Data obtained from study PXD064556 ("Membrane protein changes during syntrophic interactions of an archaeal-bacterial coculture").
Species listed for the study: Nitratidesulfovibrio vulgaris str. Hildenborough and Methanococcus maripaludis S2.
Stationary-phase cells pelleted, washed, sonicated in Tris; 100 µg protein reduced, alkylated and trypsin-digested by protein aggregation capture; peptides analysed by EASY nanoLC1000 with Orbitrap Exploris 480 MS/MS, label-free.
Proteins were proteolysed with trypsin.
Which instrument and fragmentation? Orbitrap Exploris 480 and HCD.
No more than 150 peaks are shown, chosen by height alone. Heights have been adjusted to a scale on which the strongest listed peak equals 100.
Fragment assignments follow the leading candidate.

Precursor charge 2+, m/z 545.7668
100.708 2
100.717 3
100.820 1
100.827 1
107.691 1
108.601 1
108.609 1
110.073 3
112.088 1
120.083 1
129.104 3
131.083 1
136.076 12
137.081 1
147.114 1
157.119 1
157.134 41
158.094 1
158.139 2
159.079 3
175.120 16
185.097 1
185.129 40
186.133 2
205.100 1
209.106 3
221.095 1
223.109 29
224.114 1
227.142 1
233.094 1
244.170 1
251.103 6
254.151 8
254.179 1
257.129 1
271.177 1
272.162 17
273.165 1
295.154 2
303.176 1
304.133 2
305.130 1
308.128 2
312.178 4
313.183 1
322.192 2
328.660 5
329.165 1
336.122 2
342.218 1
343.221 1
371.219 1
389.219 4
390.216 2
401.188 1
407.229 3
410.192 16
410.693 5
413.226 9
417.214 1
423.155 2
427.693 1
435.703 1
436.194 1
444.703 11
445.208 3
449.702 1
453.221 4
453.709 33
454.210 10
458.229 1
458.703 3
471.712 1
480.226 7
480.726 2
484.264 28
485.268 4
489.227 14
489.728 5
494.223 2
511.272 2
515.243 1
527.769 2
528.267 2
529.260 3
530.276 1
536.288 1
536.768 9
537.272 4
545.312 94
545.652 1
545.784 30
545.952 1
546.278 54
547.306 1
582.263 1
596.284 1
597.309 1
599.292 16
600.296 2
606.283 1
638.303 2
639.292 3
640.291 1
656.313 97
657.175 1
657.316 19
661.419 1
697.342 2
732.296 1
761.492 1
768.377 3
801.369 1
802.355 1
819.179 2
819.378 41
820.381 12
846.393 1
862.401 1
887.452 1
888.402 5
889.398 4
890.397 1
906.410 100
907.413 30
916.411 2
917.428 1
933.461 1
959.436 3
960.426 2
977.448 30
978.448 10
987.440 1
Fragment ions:
- y1 +R, 175.12
- y2 +H, 312.18
- y3 +T, 413.23
- y4 +A, 484.26
- y5 +D, 599.29
- y6 +G, 656.31
- y6²⁺, 328.66
- y7 +Y, 819.38
- y7²⁺, 410.19
- y8 +S, 906.41
- y8²⁺, 453.71
- y9 +A, 977.45
- y9²⁺, 489.23
- b2 +LA, 185.13
- b3 +S, 272.16
- b9, 916.41
- y1-NH3, 158.09
- y2-NH3, 295.15
- y5-NH3, 582.26
- y6-H2O, 638.30
- y6-NH3, 639.29
- y7-H2O, 801.37
- y7-NH3, 802.36
- y7-H2O²⁺, 401.19
- y8-H2O, 888.40
- y8-H2O²⁺, 444.70
- y9-H2O, 959.44
- y9-NH3, 960.43
- y9-H2O²⁺, 480.23
- b3-H2O, 254.15
- b4-H2O, 417.21
- a2, 157.13
- p-H2O²⁺, 536.77
- internal-AS-CO, 131.08
- internal-AS, 159.08
- internal-YG, 221.10
- internal-SY-CO, 223.11
- internal-SY-H2O, 233.09
- internal-SY, 251.10
- internal-SYG, 308.13
- internal-YGD, 336.12
- internal-SYGD, 423.16
- imm H, 110.07
- imm R-NH3, 112.09
- imm Y, 136.08
- imm Y isotope, 137.08
- a2 isotope, 158.14
- b2 isotope, 186.13
- internal-SY-CO isotope, 224.11
- b3 isotope, 273.17
- y2 isotope, 313.18
- y6²⁺ isotope, 329.17
- y7²⁺ isotope, 410.69
- y8-H2O²⁺ isotope, 445.21
- y8²⁺ isotope, 454.21
- y9-H2O²⁺ isotope, 480.73
- y4 isotope, 485.27
- y9²⁺ isotope, 489.73
- p-H2O²⁺ isotope, 537.27
- y5 isotope, 600.30
- y6-NH3 isotope, 640.29
- y6 isotope, 657.32
- y7 isotope, 820.38
- y8-H2O isotope, 889.40
- y8-H2O 2nd isotope, 890.40
- y8 isotope, 907.41
- y9 isotope, 978.45
Proposed peptides:
- LASYGDATHR [90%]
Elemental formula: C46H71N15O16; Theoretical neutral mass: 1089.5203 Da; Error: -1.2 ppm; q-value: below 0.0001; From protein: Hypoxanthine phosphoribosyltransferase (hpt, Q72BP6); Location: 66-75; Organism: Nitratidesulfovibrio vulgaris